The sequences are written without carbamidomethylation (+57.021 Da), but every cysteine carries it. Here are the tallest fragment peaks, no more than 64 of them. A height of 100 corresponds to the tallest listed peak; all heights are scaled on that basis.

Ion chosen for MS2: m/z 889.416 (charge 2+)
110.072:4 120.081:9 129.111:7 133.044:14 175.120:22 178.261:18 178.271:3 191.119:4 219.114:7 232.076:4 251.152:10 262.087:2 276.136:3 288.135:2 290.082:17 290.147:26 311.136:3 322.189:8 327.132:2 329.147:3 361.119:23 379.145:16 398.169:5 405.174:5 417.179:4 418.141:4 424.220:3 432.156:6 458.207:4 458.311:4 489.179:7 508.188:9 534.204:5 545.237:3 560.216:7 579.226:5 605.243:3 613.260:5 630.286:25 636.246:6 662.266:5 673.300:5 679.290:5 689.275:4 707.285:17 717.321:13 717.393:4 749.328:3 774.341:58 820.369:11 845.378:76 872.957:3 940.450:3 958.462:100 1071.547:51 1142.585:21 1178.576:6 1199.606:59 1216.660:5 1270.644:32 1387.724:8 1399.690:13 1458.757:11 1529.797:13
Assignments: 175.120 -> y1 +R, 290.147 -> y2 +D, 405.174 -> y3 +D, 630.286 -> y5 +PQ, 717.321 -> y6 +S, 774.341 -> y7 +G, 845.378 -> y8 +A, 958.462 -> y9 +I, 1071.547 -> y10 +I, 1142.585 -> y11 +A, 1199.606 -> y12 +G, 1270.644 -> y13 +A, 1399.690 -> y14 +E, 219.114 -> b2 +FA, 379.145 -> b3 +C, 508.188 -> b4 +E, 579.226 -> b5 +A, 636.246 -> b6 +G, 707.285 -> b7 +A, 820.369 -> b8 +I, 613.260 -> y5-NH3, 940.450 -> y9-H2O, 689.275 -> b7-H2O, 191.119 -> a2, 679.290 -> a7, 232.076 -> int AC, 262.087 -> int CE-CO, 290.082 -> int CE, 329.147 -> int EAGA, 361.119 -> int ACE, 418.141 -> int CEAG, 432.156 -> int ACEA, 120.081 -> imm(F), 133.044 -> imm(C(cam))
Sequences that fit:
* FACEAGAIIAGSPQDDR | low, 50%
* FACEAGAILAGSPQDDR | low, 50%
Neutral mass: 1776.817 Da

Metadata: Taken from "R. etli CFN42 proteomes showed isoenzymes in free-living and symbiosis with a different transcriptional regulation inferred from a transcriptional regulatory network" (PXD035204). Material from Rhizobium etli CFN 42 was analysed. Sample details: strain: CFN42; material: bacteroids from root nodules; setting: symbiosis with Phaseolus vulgaris; time: 18 days post-inoculation. Cleavage enzyme: trypsin. Data were collected with HCD fragmentation on LTQ.